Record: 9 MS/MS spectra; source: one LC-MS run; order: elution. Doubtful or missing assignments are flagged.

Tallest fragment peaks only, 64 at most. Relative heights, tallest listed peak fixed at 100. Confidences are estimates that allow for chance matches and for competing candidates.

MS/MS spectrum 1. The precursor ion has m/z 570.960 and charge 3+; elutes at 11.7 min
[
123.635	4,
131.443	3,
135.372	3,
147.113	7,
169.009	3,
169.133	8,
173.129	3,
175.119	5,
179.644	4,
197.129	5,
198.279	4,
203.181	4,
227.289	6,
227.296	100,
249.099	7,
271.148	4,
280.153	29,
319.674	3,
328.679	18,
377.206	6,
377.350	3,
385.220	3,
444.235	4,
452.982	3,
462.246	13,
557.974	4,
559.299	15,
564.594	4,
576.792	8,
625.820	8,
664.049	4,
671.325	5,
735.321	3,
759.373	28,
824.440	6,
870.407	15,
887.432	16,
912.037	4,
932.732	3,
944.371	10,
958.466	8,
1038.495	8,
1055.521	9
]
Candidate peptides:
* QHPVPPPAQNQN[+0.9840]QVR | 0.45
* QHPVPPPAQN[+0.9840]QNQVR | 0.25
* QHPVPPPAQNQ[+0.9840]NQVR | 0.20
* QHPVPPPAQNQNQ[+0.9840]VR | 0.10
These differ only in where the modification sits.
Ions assigned, taking the likeliest candidate:
- b5++, 280.15
- y6, 759.37
- b6++, 328.68
- y7, 887.43
- y7-NH3, 870.41
- b5, 559.30
- b4, 462.25
- y9, 1055.52
- y10++, 576.79
- y9-NH3, 1038.50
- y8, 958.47
- internal-PV-CO, 169.13
- b2-NH3, 249.10
- b8, 824.44
- b7++, 377.21
- y1, 175.12
- internal-PV, 197.13
- b5-H2O++, 271.15
- b4-H2O, 444.24
- y3-NH3, 385.22
- b6-H2O++, 319.67

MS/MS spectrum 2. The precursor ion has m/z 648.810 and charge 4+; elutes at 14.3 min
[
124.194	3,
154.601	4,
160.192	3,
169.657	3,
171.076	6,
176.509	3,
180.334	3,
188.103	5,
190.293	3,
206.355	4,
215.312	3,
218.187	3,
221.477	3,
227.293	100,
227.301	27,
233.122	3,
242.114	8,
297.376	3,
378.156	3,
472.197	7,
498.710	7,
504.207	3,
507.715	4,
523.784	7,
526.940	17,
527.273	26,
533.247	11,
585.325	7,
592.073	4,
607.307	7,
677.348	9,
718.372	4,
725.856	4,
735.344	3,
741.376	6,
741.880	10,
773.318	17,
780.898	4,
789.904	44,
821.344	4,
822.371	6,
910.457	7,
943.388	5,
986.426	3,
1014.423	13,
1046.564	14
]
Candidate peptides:
* GDRGENGSP[+15.9949]GAPGAP[+15.9949]GHPGPP[+15.9949]GPVGPAGK | 0.20
* GDRGENGSP[+15.9949]GAPGAP[+15.9949]GHP[+15.9949]GPPGPVGPAGK | 0.10
These differ only in where the modification sits.
Ions assigned, taking the likeliest candidate:
- y18++, 789.90
- y18+++ M+1, 527.27
- b8, 773.32
- y18+++, 526.94
- y12, 1046.56
- b11, 1014.42
- internal-PGAP[+15.9949]GH, 533.25
- y15++, 677.35
- internal-P[+15.9949]GA, 242.11
- y21+++, 607.31
- b11-H2O++, 498.71
- y12++, 523.78
- b10++, 472.20
- y21++, 910.46
- y17++, 741.38
- b10, 943.39
- b11++, 507.72
- a11, 986.43
- b8-H2O++, 378.16

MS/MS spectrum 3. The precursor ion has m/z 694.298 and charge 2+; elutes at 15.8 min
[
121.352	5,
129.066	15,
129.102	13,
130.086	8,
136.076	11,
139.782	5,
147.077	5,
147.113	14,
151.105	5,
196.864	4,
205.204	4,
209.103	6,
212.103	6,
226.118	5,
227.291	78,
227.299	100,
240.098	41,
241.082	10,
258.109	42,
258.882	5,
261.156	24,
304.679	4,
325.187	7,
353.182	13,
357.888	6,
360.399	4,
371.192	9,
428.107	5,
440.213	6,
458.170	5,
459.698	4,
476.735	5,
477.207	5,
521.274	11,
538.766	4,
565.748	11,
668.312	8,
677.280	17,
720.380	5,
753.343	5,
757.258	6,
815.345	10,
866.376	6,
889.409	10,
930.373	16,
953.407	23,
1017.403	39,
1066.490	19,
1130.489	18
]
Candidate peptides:
* EQLSDMM[+31.9898]M[+15.9949]INK | 0.50
* EQLSDM[+31.9898]MM[+15.9949]INK | 0.35
These differ only in where the modification sits.
Ions assigned, taking the likeliest candidate:
- b2, 258.11
- b2-H2O, 240.10
- y8, 1017.40
- y2, 261.16
- y8-CH4SO, 953.41
- y9-CH4SO, 1066.49
- y9, 1130.49
- y7, 930.37
- y1, 147.11
- b3-H2O, 353.18
- y1-H2O, 129.10
- y9++, 565.75
- y4, 521.27
- y6, 815.35
- b2-NH3, 241.08
- b3, 371.19
- y1-NH3, 130.09
- y7-CH4SO, 866.38
- b4-H2O, 440.21

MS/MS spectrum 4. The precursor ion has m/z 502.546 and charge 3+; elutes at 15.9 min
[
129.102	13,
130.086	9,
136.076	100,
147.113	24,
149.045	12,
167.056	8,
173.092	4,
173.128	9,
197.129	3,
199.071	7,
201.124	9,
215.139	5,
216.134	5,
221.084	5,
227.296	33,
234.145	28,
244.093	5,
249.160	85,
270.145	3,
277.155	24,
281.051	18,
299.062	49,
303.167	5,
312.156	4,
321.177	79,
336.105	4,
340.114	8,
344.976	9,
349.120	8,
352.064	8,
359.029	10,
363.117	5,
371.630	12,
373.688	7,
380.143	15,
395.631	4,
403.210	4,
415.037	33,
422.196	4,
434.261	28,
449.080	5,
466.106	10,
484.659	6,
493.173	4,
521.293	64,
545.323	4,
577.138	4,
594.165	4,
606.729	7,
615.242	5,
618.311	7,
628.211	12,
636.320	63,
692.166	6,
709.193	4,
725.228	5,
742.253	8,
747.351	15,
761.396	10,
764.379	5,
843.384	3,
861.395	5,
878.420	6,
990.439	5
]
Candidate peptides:
* YIC[+119.0041]ENQDSISSK | 0.90
Share of listed intensity explained: 68% | Residues the ladder does not order: Y1-I2, C3-E4
Ions assigned:
- Imm-Y, 136.08
- a2, 249.16
- y3, 321.18
- y5, 521.29
- y6, 636.32
- y2, 234.15
- y4, 434.26
- y1, 147.11
- b2, 277.16
- y7-NH3, 747.35
- y1-H2O, 129.10
- b4, 628.21
- internal-C[+119.0041]EN, 466.11
- internal-SI-CO, 173.13
- internal-SI, 201.12
- y1-NH3, 130.09
- internal-C[+119.0041]E, 352.06
- b5, 742.25
- y7-H2O++, 373.69
- y10-NH3++, 606.73
- y6-H2O, 618.31
- y8, 878.42
- y10++, 615.24
- y2-H2O, 216.13
- y7, 764.38
- b5-NH3, 725.23
- y8-NH3, 861.40
- y9-NH3, 990.44
- internal-EN, 244.09
- y3-H2O, 303.17
- internal-C[+119.0041]ENQ, 594.17
- internal-IC[+119.0041], 336.11

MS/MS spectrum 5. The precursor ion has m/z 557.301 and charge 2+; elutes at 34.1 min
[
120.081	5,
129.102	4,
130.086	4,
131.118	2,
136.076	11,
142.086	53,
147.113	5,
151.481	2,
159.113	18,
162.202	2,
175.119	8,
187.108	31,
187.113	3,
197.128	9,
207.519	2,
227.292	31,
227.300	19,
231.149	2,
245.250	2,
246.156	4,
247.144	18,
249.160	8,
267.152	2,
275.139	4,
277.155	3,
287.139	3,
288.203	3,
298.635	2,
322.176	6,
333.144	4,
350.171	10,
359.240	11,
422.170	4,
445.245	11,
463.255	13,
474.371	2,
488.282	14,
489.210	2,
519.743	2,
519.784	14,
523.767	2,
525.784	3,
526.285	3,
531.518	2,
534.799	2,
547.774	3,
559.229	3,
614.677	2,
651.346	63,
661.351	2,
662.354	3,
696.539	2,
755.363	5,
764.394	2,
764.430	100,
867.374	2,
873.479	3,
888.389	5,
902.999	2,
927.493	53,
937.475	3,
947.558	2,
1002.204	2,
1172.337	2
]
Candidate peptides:
* K[+58.0055]YLYEIAR | 0.75
Ions assigned:
- y6, 764.43
- y5, 651.35
- y7, 927.49
- a1, 159.11
- y4, 488.28
- b3, 463.26
- Imm-Y, 136.08
- y3, 359.24
- b3-H2O, 445.25
- b2, 350.17
- y1, 175.12
- internal-YL-CO, 249.16
- a2, 322.18
- b5, 755.36
- b2-NH3, 333.14
- y2, 246.16
- internal-YL, 277.16

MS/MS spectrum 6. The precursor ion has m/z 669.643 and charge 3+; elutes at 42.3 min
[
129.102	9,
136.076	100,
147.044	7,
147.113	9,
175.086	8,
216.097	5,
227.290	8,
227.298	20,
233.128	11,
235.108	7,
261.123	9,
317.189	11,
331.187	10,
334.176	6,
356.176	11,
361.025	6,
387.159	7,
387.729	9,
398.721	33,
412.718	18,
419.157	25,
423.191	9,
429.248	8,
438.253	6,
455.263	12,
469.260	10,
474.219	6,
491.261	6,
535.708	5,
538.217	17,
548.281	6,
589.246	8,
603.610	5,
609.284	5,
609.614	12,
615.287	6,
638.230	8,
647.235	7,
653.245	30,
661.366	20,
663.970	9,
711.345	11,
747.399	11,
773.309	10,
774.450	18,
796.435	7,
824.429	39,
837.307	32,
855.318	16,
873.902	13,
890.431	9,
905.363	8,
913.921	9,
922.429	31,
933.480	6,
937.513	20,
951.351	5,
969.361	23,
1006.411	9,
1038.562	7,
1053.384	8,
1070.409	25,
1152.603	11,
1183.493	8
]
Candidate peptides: unidentified

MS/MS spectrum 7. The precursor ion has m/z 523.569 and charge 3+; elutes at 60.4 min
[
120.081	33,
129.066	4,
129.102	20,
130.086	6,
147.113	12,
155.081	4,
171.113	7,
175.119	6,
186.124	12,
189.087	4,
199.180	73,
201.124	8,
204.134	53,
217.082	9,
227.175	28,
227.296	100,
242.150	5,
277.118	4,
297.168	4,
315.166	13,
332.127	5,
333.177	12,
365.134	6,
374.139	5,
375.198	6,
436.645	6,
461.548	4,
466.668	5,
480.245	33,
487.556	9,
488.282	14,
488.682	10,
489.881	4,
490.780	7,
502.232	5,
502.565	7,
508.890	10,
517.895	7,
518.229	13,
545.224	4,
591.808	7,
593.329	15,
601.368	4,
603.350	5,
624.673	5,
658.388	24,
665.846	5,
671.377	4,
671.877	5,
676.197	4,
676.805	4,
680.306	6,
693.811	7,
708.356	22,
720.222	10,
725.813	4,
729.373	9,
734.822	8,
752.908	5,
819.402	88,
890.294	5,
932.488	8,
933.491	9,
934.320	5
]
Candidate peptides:
* TDM[+15.9949]FQTVDLFEGK, carrying a sodium ion in place of a proton (+21.982 Da) at an undetermined site | 0.90
Ions assigned:
- y2, 204.13
- Imm-F, 120.08
- y4, 480.25
- y1-H2O, 129.10
- y5, 593.33
- y3-H2O, 315.17
- y3, 333.18
- y2-H2O, 186.12
- y1, 147.11
- b2, 217.08
- precursor-CH4SO+++ M+1, 502.57
- precursor-NH3+++, 517.90
- y1-NH3, 130.09
- precursor-CH4SO+++, 502.23
- y12-NH3++, 725.81
- y11++, 676.81
- y5++, 297.17
- a2, 189.09

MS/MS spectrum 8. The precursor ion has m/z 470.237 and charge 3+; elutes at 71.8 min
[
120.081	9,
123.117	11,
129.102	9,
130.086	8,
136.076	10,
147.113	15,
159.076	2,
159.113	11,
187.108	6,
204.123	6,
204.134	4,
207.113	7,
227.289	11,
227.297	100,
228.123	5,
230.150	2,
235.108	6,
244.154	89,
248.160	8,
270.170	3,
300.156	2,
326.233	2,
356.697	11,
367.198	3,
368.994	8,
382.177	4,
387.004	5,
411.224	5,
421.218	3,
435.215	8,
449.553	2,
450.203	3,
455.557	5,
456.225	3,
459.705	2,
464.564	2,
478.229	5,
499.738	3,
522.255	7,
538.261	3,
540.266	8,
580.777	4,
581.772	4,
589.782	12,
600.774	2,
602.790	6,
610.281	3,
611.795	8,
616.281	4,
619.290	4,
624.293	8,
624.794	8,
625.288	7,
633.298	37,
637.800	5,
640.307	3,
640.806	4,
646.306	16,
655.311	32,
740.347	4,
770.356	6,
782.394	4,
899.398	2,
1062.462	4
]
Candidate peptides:
* VSFLSALEEYTK + a sodium ion in place of a proton (+21.982 Da) (site open) | 0.90
Ions assigned:
- y11++, 655.31
- y11-H2O++, 646.31
- y1, 147.11
- a2, 159.11
- Imm-Y, 136.08
- y1-H2O, 129.10
- Imm-F, 120.08
- y2, 248.16
- y4, 540.27
- y1-NH3, 130.09
- y10++, 611.80
- y4-H2O, 522.26
- b2, 187.11
- y3, 411.22
- y2-H2O, 230.15
- precursor-NH3+++, 464.56

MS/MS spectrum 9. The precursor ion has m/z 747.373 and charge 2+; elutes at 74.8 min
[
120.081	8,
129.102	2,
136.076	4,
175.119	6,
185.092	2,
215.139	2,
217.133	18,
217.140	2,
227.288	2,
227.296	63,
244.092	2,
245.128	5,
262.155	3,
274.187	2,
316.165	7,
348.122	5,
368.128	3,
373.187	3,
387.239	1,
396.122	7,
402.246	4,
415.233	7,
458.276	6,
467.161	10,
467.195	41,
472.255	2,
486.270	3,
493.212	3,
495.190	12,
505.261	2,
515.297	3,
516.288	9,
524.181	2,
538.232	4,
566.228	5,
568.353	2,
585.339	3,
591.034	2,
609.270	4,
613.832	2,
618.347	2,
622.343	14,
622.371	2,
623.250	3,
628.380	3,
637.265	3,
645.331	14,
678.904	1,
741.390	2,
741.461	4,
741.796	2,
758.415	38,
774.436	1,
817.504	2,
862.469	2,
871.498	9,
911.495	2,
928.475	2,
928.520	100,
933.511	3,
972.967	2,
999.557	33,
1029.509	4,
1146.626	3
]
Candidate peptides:
* VC[+47.9847]PFAGILENGAVR | 0.90
Share of listed intensity explained: 71% | Residues the ladder does not order: V1-C2, G11-A12
Ions assigned:
- y9, 928.52
- a4, 467.20
- y7, 758.42
- y10, 999.56
- internal-PF-CO, 217.13
- y12++, 622.34
- y6, 645.33
- b4, 495.19
- internal-C[+47.9847]PFA, 467.16
- y8, 871.50
- y5, 516.29
- Imm-F, 120.08
- internal-PFA, 316.17
- internal-C[+47.9847]PF, 396.12
- y1, 175.12
- internal-PF, 245.13
- b5, 566.23
- b3, 348.12
- a5, 538.23
- y4, 402.25
- b6, 623.25
- internal-PFAG, 373.19
- y11, 1146.63
- internal-PFAGI, 486.27
- y7-NH3, 741.39
- internal-EN, 244.09
- y9-NH3, 911.50
- y12-NH3++, 613.83
- y2, 274.19

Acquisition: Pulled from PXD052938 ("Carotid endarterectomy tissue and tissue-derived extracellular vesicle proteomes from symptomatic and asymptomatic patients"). organism=Homo sapiens. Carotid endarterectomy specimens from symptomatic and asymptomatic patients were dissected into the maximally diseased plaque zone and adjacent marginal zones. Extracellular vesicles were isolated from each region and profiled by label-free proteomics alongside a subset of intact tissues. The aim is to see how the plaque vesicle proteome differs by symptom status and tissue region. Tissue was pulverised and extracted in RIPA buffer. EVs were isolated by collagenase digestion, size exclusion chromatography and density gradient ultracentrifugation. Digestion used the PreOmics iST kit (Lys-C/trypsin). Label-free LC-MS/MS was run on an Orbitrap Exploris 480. Proteolytic enzyme: trypsin. The instrument in this experiment was Orbitrap Exploris 480; ions were fragmented by HCD.